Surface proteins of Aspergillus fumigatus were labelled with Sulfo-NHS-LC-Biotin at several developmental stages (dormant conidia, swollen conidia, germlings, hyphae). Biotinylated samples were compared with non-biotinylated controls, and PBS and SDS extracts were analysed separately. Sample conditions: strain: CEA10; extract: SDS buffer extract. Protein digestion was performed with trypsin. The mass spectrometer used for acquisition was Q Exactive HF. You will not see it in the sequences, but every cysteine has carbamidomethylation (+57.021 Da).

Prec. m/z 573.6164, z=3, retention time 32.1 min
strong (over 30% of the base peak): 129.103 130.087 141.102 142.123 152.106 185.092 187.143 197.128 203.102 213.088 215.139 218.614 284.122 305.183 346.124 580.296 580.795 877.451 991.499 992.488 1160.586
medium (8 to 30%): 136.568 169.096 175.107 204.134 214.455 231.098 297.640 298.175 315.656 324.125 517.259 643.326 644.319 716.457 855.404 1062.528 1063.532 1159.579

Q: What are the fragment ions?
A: 204.134 y2, 305.183 y3, 517.259 y5, 877.451 y8, 991.499 y9, 1062.528 y10, 1159.579 y11, 580.296 y11^2+, 215.139 b2, 129.103 y1-H2O, 130.087 y1-NH3, 197.128 b2-H2O, 298.175 b3-H2O, 187.143 a2, 284.122 internal-DPA, 346.124 internal-TED, 643.326 internal-PANGFR, 580.795 y11^2+ M+1, 1063.532 y10 M+1

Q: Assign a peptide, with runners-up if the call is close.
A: ITTEDPANGFRPDTGK [very high]